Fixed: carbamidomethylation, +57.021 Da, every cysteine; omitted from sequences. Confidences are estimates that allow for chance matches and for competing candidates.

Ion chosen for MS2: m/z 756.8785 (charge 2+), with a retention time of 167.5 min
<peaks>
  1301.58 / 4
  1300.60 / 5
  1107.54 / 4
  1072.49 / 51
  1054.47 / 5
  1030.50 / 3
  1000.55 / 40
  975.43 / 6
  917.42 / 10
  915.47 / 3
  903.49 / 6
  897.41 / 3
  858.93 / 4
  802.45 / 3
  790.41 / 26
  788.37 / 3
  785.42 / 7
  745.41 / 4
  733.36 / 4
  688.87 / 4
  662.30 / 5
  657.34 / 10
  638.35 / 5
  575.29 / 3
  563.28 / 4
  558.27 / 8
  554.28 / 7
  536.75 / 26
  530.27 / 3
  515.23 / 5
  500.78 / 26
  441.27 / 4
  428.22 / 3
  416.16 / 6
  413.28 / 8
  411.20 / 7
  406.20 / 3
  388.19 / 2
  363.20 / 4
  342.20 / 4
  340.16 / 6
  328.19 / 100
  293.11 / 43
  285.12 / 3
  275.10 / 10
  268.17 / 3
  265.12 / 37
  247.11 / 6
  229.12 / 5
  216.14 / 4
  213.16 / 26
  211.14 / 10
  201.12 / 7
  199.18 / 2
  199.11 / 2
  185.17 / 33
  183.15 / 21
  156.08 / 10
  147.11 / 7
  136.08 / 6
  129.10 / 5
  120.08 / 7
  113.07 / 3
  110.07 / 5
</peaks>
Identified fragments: immonium H at 110.07, immonium F at 120.08, y1 at 156.08, LP-28 internal at 183.15, a2 at 185.17, ID-28 internal at 201.12, LP internal at 211.14, b2 at 213.16, ID internal at 229.12, LPG internal at 268.17, y2 at 285.12, b3 at 328.19, PGGGA internal at 340.16, IDL internal at 342.20, PGGGAA internal at 411.20, a4 at 413.28, y3 at 416.16, b4 at 441.27, y4 at 515.23, y11^2 at 536.75, y5 at 662.30, y10 at 975.43, y11-18 at 1054.47, y11 at 1072.49, y13 at 1300.60
ID: VIDLPGGGAAFVMEH 99%
PTMs: none; Chemical formula: C68H105N17O20S; Theoretical neutral mass: 1511.7442 Da; Explained intensity: 53%; Backbone bonds with an ion: 9 of 14; Protein: Fructosamine-3-kinase (FN3K, Q9H479); Protein positions: 76-90; Organism: Homo sapiens; Order not shown by the fragments: V1-I2, G6-A10

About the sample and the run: This sample is of Homo sapiens origin. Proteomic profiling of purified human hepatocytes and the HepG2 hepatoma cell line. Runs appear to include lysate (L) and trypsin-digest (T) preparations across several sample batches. Sample conditions: method: Q Exactive, LC-MS/MS. Method used for fragmentation: HCD.